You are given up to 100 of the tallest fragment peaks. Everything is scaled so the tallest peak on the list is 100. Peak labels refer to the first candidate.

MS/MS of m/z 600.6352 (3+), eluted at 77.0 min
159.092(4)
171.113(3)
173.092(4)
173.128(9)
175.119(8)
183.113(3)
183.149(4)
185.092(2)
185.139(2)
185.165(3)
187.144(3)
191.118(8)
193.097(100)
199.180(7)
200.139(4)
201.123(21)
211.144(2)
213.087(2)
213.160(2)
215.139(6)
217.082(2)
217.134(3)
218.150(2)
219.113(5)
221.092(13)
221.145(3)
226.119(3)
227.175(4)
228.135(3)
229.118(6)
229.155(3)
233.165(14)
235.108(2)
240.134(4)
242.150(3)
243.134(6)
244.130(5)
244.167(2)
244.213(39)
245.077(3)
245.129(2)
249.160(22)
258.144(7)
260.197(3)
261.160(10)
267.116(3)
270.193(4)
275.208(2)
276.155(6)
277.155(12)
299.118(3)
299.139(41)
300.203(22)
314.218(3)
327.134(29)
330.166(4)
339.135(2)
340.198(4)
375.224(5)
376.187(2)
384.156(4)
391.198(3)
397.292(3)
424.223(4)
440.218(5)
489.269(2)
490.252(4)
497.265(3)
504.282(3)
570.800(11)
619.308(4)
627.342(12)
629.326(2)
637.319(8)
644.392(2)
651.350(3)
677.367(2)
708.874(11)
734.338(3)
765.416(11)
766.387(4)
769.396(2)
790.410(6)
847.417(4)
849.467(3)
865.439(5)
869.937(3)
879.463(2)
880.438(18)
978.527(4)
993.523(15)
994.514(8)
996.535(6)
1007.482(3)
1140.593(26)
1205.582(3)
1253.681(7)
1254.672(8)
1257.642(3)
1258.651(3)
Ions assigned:
276.155 y(2)
375.224 y(3)
490.252 y(4)
637.319 y(5)
765.416 y(6)
880.438 y(7)
993.523 y(8)
497.265 y(8) 2+
1140.593 y(9)
570.800 y(9) 2+
1253.681 y(10)
627.342 y(10) 2+
708.874 y(11) 2+
790.410 y(12) 2+
221.092 b(2)
384.156 b(3)
258.144 y(2)-H2O
619.308 y(5)-H2O
193.097 a(2)
376.187 FLD internal
391.198 DKF internal
424.223 YIF internal
440.218 YYI internal
489.269 IFLD internal
504.282 FLDK internal
First choice: GYYYIFLDKFDVEK, probability 99%
Chemical formula: C89H122N16O24
Calculated mass: 1798.8818 Da
Bonds covered: 11 of 13
From protein: Acyl-coA synthetase, putative (EHI_131880, C4M5D7)
Position in protein: 255-268
Order not fixed by the main ion series: G1-Y2, E13-K14

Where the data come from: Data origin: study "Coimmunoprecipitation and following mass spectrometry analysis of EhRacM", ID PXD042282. In terms of species, the sample is from Entamoeba histolytica HM-1:IMSS. Conditions of this sample: strain: HM-1:IMSS; material: trophozoites; genotype: empty vector (pEhEx-HA mock); treatment: DSP crosslinking; medium: BIS medium; extract: anti-HA co-immunoprecipitation eluate. enzyme=trypsin. Spectrometer: Orbitrap Fusion Lumos.